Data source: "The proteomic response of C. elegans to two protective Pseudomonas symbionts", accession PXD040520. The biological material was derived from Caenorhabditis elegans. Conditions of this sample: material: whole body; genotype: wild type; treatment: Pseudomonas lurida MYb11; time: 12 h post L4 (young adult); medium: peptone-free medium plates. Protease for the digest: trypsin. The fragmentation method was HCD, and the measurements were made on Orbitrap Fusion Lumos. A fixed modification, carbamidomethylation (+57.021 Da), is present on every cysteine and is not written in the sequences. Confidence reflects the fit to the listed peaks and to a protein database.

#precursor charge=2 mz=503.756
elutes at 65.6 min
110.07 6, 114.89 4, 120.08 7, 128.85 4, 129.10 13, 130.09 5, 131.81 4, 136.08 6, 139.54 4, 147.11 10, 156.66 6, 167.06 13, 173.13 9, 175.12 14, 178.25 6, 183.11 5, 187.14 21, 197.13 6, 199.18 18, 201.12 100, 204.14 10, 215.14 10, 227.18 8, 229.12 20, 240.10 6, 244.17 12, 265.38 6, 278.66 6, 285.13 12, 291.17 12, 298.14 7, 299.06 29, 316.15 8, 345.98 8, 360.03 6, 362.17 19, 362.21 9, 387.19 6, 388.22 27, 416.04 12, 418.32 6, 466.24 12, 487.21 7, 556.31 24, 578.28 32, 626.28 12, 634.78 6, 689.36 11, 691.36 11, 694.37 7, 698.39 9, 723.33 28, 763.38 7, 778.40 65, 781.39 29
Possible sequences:
* DISITDASGK [99%]
PTMs: none
Bonds covered: 7 of 9
Protein match: EGF-like domain-containing protein (C05D12.3, Q6A4V9)
Organism: Caenorhabditis elegans
Measured neutral mass: 1005.497 Da
Fragment matches: {"y1-H2O": 129.10, "y1-NH3": 130.09, "y1": 147.11, "a2": 201.12, "y2": 204.14, "b2": 229.12, "y3": 291.17, "b3-H2O": 298.14, "b3": 316.15, "y4": 362.21, "y6": 578.28, "y7": 691.36, "y8": 778.40}